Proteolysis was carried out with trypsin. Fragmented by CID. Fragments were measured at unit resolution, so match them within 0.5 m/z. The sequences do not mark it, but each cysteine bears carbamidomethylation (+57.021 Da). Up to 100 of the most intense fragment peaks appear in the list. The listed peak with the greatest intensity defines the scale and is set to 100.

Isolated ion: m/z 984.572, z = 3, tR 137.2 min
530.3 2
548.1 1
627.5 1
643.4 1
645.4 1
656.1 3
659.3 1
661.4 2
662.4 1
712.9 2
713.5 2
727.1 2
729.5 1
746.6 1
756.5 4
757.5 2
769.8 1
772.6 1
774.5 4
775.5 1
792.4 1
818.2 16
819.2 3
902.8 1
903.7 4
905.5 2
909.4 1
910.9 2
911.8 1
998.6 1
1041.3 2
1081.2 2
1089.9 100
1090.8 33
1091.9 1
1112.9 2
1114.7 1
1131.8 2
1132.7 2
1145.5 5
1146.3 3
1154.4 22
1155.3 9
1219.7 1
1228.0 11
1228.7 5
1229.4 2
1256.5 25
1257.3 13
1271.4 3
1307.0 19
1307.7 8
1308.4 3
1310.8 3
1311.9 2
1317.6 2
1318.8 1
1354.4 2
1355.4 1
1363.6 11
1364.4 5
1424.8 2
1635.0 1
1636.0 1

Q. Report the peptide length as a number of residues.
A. The peptide has 26 residues.

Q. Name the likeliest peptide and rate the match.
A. ILLTGFEPFLGEPINPSQILLENIKR
How sure: highly likely, 90%

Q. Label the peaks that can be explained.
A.
1089.9,y19^2
1256.5,y22^2
1154.4,y20^2
1307.0,y23^2
818.2,y14^2
1228.0,y21^2
1363.6,y24^2
774.5,b7
756.5,b7-H2O
656.1,y11^2
1310.8,y11
1131.8,b10
727.1,y19^3
1311.9,y11+i
757.5,b7-H2O+i
1317.6,b12
1132.7,b10+i
775.5,b7+i
1318.8,b12+i